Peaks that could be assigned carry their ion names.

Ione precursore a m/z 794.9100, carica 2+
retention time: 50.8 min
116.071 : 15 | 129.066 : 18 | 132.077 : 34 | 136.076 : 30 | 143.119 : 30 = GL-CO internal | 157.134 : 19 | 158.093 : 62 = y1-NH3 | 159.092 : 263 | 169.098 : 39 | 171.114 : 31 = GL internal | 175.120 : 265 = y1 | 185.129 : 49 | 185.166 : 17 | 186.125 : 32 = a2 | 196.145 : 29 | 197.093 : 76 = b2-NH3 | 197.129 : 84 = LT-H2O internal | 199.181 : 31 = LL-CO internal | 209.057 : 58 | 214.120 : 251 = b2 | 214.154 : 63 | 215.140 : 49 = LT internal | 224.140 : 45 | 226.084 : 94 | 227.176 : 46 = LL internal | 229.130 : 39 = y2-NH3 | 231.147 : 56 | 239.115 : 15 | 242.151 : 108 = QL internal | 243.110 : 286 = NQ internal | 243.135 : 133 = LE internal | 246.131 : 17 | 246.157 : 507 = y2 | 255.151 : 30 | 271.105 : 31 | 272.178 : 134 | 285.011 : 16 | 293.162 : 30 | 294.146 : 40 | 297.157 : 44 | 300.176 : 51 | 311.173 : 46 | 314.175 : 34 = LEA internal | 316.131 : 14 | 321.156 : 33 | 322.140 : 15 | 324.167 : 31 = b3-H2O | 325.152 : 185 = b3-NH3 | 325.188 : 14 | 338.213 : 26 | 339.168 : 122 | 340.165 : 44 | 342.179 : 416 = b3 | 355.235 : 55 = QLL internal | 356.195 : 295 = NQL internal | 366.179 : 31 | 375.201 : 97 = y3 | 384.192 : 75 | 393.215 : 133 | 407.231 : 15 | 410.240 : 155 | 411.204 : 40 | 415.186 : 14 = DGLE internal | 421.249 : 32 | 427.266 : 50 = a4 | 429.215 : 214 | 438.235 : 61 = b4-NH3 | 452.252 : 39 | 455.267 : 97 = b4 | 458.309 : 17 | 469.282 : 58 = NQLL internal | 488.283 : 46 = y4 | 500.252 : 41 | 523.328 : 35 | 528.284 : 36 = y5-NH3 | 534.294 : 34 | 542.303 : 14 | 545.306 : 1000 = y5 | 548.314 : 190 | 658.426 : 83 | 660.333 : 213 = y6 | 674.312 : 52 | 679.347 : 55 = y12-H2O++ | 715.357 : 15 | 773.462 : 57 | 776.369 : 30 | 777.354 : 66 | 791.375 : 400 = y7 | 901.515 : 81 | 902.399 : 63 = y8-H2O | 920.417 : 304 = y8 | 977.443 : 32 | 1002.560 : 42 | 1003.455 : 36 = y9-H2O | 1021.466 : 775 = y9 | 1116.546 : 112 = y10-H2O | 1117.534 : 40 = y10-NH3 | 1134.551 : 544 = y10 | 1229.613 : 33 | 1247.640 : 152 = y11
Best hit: VNQLLTEMDGLEAR
Confidence: 0.99
Lower-ranked matches: n/a
Mods: none
Chemical formula: C66H113N19O24S
Calculated mass: 1587.7927 Da
Mass error: +8.0 ppm
Share of listed intensity explained: 70%
Cleavages seen: 12 of 13
Measured neutral mass: 1587.805 Da
Order not shown by the fragments: V1-N2

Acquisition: Species sampled: Homo sapiens. Dissociation method: HCD.